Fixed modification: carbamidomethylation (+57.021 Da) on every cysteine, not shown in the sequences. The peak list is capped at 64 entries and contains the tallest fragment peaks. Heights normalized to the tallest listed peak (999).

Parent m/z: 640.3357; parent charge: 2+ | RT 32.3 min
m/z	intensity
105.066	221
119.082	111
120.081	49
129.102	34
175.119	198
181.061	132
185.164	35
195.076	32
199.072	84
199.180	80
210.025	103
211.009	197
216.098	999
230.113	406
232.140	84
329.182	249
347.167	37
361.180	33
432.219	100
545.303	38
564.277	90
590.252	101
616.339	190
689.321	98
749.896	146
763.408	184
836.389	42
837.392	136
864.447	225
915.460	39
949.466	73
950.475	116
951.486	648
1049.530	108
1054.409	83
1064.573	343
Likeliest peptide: SQISTFALAADR (prob. 99%)
PTMs: none | Molecular formula: C55H90N16O19 | Theoretical neutral mass: 1278.6568 Da | Mass error: +0.0 ppm | Share of listed intensity explained: 57% | Cleavages seen: 9 of 11 | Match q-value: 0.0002
Assignments:
120.081 immonium F
175.119 y1+
199.072 b2-NH3+
216.098 b2+
329.182 b3+
361.180 y3+
432.219 y4+
545.303 y5+
616.339 y6+
763.408 y7+
864.447 y8+
951.486 y9+
1064.573 y10+

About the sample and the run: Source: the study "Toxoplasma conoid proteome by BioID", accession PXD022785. The sample comes from Toxoplasma gondii RH. Sample conditions: strain: RH Δku80 TATi; material: tachyzoites; treatment: biotin; dose: 150 µM; time: 24 h; medium: ED1 medium in human foreskin fibroblasts; extract: streptavidin pulldown. The protease here was trypsin. The instrument was Q Exactive.